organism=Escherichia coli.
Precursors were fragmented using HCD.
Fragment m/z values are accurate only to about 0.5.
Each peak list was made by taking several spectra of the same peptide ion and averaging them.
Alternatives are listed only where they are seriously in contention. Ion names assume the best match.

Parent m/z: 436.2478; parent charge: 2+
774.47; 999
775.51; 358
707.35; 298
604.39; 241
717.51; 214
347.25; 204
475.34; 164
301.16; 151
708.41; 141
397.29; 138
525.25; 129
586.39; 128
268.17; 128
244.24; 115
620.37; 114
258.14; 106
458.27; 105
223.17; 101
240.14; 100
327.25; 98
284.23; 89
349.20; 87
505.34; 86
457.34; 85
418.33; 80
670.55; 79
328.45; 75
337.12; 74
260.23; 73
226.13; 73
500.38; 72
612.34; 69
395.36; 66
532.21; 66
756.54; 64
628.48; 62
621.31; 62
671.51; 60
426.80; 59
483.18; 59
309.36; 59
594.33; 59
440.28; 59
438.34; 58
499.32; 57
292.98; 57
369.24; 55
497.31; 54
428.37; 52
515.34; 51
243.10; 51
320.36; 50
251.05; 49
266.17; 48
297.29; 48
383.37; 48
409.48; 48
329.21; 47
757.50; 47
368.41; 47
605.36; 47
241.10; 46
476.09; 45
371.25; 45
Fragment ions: 260.23 -> y2+, 347.25 -> y3+, 475.34 -> y4+, 604.39 -> y5+, 717.51 -> y6+, 774.47 -> y7+, 268.17 -> b3+, 397.29 -> b4+, 525.25 -> b5+, 612.34 -> b6+, 457.34 -> y4-H2O+, 458.27 -> y4-NH3+, 586.39 -> y5-H2O+, 756.54 -> y7-H2O+, 594.33 -> b6-H2O+, 707.35 -> b7-H2O+, 240.14 -> a3+, 369.24 -> a4+, 497.31 -> a5+, 605.36 -> y5+ isotope, 775.51 -> y7+ isotope
Peptide matches: {"PGIEQSLK": "99%"}
Modified residues: none
Monoisotopic mass: 870.4811 Da
Explained intensity: 55%
Cleavages seen: 6 of 7
Protein match: Tryptophan synthase alpha chain (trpA, P0A877)
Residues: 28-35
Organism: Escherichia coli